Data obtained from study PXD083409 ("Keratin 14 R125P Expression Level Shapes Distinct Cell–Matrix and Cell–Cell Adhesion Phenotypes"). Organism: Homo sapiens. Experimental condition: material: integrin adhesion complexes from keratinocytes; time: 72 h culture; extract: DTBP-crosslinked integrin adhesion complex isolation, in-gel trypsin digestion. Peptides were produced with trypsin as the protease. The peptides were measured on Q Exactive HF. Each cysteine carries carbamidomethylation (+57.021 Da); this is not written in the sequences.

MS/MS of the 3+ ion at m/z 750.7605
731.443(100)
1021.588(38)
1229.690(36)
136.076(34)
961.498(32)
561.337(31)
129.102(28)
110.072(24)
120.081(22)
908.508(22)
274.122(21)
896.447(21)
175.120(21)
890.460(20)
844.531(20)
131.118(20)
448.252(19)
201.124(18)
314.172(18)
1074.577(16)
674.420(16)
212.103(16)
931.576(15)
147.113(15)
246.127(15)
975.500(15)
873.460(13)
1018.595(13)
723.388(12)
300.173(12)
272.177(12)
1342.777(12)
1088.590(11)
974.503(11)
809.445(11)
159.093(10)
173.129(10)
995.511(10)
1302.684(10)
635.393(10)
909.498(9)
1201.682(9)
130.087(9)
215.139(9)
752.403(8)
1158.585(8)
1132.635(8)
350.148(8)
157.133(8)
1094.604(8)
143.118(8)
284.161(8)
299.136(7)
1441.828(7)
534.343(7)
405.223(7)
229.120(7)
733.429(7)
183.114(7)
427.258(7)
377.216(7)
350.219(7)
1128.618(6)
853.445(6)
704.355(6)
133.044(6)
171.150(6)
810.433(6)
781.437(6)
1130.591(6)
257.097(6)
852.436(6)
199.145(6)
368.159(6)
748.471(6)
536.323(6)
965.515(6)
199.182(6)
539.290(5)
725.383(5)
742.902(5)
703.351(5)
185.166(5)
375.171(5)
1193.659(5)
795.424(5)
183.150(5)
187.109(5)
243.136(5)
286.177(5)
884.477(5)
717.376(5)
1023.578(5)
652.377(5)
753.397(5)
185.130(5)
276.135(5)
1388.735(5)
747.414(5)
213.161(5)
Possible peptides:
1. LCTLALHVLPNSSIGILATTR - firm
Formula: C99H172N28O29S
Calculated mass: 2249.2566 Da
Cleavages seen: 14 of 20
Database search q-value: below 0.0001
Protein match: Nucleolar complex protein 3 homolog (NOC3L, Q8WTT2)
Position in protein: 630-650
Precursor neutral mass: 2249.260 Da
Order not fixed by the main ion series: L1-C2, L4-H7
Annotated peaks: 110.072 [imm H]; 133.044 [imm C(cam)]; 175.120 [y1+]; 246.127 [a2+]; 274.122 [b2+]; 286.177 [TLA internal]; 299.136 [PNS internal]; 350.219 [LHV internal]; 375.171 [b3+]; 377.216 [y3+]; 405.223 [b7++]; 448.252 [y4+]; 561.337 [y5+]; 674.420 [y6+]; 731.443 [y7+]; 781.437 [y15-NH3++]; 809.445 [b7+]; 844.531 [y8+]; 908.508 [b8+]; 1018.595 [y10+]; 1021.588 [b9+]; 1132.635 [y11+]; 1229.690 [y12+]; 1302.684 [b12-NH3+]; 1342.777 [y13+]; 1388.735 [b13-H2O+]; 1441.828 [y14+]